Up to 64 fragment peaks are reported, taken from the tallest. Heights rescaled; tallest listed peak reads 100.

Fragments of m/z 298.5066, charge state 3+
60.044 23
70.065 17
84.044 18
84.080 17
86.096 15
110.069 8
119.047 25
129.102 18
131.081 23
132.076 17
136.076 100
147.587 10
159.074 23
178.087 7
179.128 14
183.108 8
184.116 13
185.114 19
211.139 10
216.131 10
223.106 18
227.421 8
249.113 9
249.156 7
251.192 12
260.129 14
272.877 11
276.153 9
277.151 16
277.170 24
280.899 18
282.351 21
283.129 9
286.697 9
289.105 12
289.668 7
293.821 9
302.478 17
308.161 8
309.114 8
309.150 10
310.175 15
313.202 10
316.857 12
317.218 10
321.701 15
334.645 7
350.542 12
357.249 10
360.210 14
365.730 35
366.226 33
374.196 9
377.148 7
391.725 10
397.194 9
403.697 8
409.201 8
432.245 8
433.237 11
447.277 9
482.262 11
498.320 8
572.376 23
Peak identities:
136.076	immonium Y
365.730	y7++
60.044	immonium S
572.376	y5
223.106	a2
129.102	y1-H2O
84.080	immonium K-NH3
70.065	immonium P
86.096	immonium L/I
260.129	b5-H2O++
179.128	y3++
313.202	y6-H2O++
309.150	b6-NH3++
357.249	y3
286.697	y5++
Match: YSASKPLK
Match probability: 65%
Next best: none in contention

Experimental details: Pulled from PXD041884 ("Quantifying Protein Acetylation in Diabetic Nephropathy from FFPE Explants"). The sample derives from Homo sapiens. Sample conditions: material: kidney explant tissue (formalin-fixed paraffin-embedded); clinical group: diabetic kidney disease. The sample was digested using trypsin. Fragment spectra were generated by CID and measured on 6550 iFunnel Q-TOF LC/MS.